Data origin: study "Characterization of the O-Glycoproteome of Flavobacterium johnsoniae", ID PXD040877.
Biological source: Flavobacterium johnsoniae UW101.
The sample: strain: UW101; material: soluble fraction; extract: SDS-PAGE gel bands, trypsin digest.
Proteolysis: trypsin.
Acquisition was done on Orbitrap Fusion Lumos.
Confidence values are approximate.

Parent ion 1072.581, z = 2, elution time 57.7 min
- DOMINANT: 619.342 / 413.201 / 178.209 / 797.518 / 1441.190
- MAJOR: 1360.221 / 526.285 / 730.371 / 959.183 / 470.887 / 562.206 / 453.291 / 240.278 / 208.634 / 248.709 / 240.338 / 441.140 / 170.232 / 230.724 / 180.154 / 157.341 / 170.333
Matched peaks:
y5	619.342
b4	413.201
b5 +L	526.285
b7 +FG	730.371
Proposed sequence: [Delta:H(2)C(2)]-IESGLFGVAIGDALGVPVEFK
Estimated confidence: tentative